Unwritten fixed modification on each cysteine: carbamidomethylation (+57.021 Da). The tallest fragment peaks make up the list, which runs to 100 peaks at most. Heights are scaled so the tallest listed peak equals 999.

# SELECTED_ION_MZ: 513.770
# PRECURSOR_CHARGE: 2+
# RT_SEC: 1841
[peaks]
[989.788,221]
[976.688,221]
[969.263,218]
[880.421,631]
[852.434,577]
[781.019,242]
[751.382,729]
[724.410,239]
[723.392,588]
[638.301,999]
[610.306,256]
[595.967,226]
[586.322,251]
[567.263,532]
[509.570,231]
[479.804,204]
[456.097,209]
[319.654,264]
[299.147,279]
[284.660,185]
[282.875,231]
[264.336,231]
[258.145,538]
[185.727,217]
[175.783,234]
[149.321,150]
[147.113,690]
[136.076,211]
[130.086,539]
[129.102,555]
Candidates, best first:
* (+27.99)-NRPGNALEK (moderate)
Measured neutral mass: 1025.525 Da
Annotated peaks: 129.10 y1-H2O | 130.09 y1-NH3 | 147.11 y1 | 258.15 y2-H2O | 299.15 b2 | 319.65 b6++ | 567.26 b5 | 610.31 a6 | 638.30 b6 | 723.39 a7 | 751.38 b7 | 852.43 a8 | 880.42 b8

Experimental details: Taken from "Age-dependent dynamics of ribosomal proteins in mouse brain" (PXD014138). The origin of the sample is Mus musculus. Experimental condition: strain: CD-1 IGS. The proteins underwent trypsin digestion. Analysis was carried out on Orbitrap Fusion.